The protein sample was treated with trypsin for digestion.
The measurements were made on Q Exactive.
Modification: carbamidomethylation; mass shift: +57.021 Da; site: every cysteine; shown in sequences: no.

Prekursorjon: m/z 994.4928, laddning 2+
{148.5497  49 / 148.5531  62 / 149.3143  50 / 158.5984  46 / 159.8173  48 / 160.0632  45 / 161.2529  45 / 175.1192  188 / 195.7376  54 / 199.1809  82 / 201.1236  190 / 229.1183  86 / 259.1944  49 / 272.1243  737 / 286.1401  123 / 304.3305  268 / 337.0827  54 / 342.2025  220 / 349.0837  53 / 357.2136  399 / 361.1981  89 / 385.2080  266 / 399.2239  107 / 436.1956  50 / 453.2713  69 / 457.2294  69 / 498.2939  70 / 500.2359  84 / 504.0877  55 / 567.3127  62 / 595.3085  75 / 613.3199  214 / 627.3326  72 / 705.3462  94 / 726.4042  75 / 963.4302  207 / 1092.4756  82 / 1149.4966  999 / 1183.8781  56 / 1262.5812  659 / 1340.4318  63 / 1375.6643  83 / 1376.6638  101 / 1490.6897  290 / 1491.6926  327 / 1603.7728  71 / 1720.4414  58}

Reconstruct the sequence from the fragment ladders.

Precursor m/z 994.4928, charge 2+, neutral mass 1986.971 Da.

y series, C-terminal end first, starting from the mass of water plus a proton (19.018):
y1 175.1192: +156.1014 = R
y2 361.1981: +186.0789 = W
y? 705.3462: +344.1481 = residues left unassigned
y? 963.4302: +258.0840 = a gap consistent with E + E
y? 1092.4756: +129.0454 = E
y? 1149.4966: +57.0210 = G
y? 1262.5812: +113.0846 = L/I
y? 1375.6643: +113.0831 = L/I
y? 1490.6897: +115.0254 = D
y? 1603.7728: +113.0831 = L/I
Intact peptide (MH+) less the final y ion: 384.21 = residues left unassigned

b ladder as read from the N-terminus, with a proton (1.007) as the base:
b? 272.1243: +271.1170 = possibly D + R
b? 385.2080: +113.0837 = L/I
b? 498.2939: +113.0859 = L/I
b? 613.3199: +115.0260 = D
b? 726.4042: +113.0843 = L/I

That gives <gap 271.1170>LLDLLGE<gap 258.0840><gap 344.1481>WR; these steps do not settle the rest. Mass does not tell L from I, so L stands for either.

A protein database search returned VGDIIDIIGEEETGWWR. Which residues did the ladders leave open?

VGD weighs 271.117, for the gap of 271.1170.
EE weighs 258.085, for the gap of 258.0840.
TGW weighs 344.148, for the gap of 344.1481.
Peptide mass: 1986.969 Da (calculated).

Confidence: high, 99%
Interpreted peaks: 175.1192 -> y(1) | 361.1981 -> y(2) | 705.3462 -> y(5) | 963.4302 -> y(7) | 1092.4756 -> y(8) | 1149.4966 -> y(9) | 1262.5812 -> y(10) | 1375.6643 -> y(11) | 1490.6897 -> y(12) | 1603.7728 -> y(13) | 272.1243 -> b(3) | 385.2080 -> b(4) | 498.2939 -> b(5) | 613.3199 -> b(6) | 726.4042 -> b(7) | 595.3085 -> b(6)-H2O | 357.2136 -> a(4) | 201.1236 -> DI-CO internal | 229.1183 -> DI internal | 286.1401 -> GDI internal | 342.2025 -> DII internal | 399.2239 -> GDII internal | 457.2294 -> DIID internal | 1376.6638 -> y(11) isotope | 1491.6926 -> y(12) isotope